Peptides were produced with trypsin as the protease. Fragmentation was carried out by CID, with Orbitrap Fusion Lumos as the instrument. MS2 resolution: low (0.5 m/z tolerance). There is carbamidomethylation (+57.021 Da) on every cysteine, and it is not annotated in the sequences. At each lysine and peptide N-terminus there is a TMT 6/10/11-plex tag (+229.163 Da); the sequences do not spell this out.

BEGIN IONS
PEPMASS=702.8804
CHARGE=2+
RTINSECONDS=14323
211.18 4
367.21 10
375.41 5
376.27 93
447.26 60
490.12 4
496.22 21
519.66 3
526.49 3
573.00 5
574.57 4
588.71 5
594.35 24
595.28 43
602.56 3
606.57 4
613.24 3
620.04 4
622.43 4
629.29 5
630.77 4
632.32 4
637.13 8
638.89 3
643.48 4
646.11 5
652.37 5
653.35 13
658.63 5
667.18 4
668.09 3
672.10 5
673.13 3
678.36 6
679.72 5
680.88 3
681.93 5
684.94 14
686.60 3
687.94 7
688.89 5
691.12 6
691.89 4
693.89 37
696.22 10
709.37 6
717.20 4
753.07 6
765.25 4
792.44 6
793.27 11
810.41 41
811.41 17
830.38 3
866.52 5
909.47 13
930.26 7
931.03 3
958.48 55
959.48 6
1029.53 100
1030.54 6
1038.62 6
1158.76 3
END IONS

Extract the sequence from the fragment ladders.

The neutral mass calculated from the precursor m/z 702.8804 and charge 2+ is 1403.746 Da.

y ladder (C-terminus first), start = water + proton (19.018):
y1 376.27: +357.25 = K(+229.16)
y2 447.26: +70.99 = A
y3 594.35: +147.09 = a mass that would fit F, or M(+15.99)
y4 709.37: +115.02 = D
y5 810.41: +101.04 = T
Remainder from the last y ion to MH+: 594.34 = an unresolved gap

b ladder as read from the N-terminus, with a proton (1.007) as the base:
b? 595.28: +594.27 = an unresolved gap
b? 696.22: +100.94 = T
b? 958.48: +262.26 = a gap that fits D + F, or D + M(+15.99), or M + M, or V + Y (order open)
b? 1029.53: +71.05 = A
Difference between MH+ less water and the last b ion: 357.21 = K(+229.16)

The steps fix (594.27 Da)TD(147.09 Da)AK, where a mass stands for residues that they leave open.

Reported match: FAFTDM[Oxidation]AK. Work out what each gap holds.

- [TMT6plex]-FAF: calculated 594.337, observed 594.27
- M[Oxidation]: calculated 147.035, observed 147.09
Total: 1403.752 Da calculated, 1403.746 Da from the precursor.

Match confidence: near certain, 98%
Peaks accounted for:
ion	m/z
b7	1029.53
y1	376.27
y2	447.26
b6	958.48
b3	595.28
y5	810.41
precursor-H2O++	693.89
y3	594.35
b5-H2O or y5-NH3	793.27
b4	696.22
y4	709.37
y5-H2O	792.44
b7 13C	1030.54
b6 13C	959.48
b4-H2O	678.36